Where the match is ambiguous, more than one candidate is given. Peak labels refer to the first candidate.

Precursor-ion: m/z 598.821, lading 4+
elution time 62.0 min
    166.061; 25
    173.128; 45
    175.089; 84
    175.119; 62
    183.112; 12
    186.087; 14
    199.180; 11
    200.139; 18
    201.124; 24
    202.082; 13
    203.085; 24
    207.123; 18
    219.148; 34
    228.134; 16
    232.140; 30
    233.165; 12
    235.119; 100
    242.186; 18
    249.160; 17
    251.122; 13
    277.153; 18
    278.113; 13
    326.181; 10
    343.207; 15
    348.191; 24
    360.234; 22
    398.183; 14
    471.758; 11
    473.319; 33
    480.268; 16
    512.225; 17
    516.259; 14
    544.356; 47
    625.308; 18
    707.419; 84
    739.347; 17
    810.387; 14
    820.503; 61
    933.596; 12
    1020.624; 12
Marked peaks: y1 = 175.119, y2 = 232.140, y3 = 360.234, y4 = 473.319, y5 = 544.356, y6 = 707.419, y7 = 820.503, y9 = 1020.624, b2 = 203.085, y3-NH3 = 343.207, a2 = 175.089, SI-CO internal = 173.128, SI-H2O internal = 183.112, NA internal = 186.087, NL-CO internal = 200.139, SI internal = 201.124, NS internal = 202.082, PH-CO internal = 207.123, NL internal = 228.134, PH internal = 235.119, LK internal = 242.186, IY-CO internal = 249.160, IY internal = 277.153, YN internal = 278.113, IYA internal = 348.191, PHY internal = 398.183, PHYN internal = 512.225, PHYNL internal = 625.308, PHYNLN internal = 739.347
Peptide candidates:
1. AMFVPHYNLNANSIIYALKGR, probability 50%
2. AMFVPHYNLNANSILYALKGR, probability 50%
Leucine and isoleucine cannot be told apart here.
Neutral mass: 2391.255 Da

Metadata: Digestion was done with trypsin. The fragments were produced by HCD.